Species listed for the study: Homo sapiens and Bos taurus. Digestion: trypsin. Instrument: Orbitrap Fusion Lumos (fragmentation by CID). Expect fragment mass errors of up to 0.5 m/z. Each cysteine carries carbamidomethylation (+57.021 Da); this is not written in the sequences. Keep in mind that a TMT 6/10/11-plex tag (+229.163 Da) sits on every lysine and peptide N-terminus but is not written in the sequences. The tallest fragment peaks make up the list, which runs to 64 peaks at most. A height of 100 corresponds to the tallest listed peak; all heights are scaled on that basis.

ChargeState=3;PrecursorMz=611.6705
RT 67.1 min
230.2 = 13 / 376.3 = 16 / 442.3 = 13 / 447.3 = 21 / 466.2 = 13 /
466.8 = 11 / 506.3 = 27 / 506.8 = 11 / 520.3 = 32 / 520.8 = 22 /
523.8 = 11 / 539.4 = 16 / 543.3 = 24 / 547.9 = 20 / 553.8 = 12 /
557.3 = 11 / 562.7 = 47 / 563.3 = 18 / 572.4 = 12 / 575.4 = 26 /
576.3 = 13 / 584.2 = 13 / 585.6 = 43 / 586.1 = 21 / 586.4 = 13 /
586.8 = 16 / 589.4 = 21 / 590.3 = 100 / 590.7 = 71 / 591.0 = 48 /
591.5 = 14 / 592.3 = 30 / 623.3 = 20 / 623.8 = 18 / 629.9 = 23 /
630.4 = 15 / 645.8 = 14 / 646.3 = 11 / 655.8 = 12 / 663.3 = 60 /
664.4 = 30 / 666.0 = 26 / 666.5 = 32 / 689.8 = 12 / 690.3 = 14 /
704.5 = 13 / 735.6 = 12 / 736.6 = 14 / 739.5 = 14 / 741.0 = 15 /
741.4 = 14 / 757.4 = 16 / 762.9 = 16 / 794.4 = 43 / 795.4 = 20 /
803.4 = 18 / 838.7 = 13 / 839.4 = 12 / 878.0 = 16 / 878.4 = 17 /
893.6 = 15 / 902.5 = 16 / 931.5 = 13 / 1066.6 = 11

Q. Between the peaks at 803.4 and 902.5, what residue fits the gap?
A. Taking the difference yields 99.1, in agreement with valine (V), residue mass 99.1.

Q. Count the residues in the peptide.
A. 12 amino acid residues.

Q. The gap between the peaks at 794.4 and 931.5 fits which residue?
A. The gap equals 137.1 and corresponds to histidine (H), which has a residue mass of 137.1.

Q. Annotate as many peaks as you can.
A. 663.3 is y(4), 562.7 is b(11) 3+, 585.6 is b(8) 2+, 794.4 is y(5), 520.3 is b(7) 2+, 592.3 is y(3), 664.4 is y(4) iso1, 575.4 is y(3)-NH3, 543.3 is b(3), 589.4 is y(8) 2+, 795.4 is y(5) iso1, 803.4 is b(5), 902.5 is b(6), 645.8 is y(9) 2+, 466.2 is y(6) 2+, 576.3 is y(3)-NH3 iso1, 931.5 is y(6)

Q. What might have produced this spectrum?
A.
1) VVDLM(ox)VHMASKE (0.99)

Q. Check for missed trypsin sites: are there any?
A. 1 altogether: after K11.

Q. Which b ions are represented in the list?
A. b3, b5, b6, b7, b8 and b11.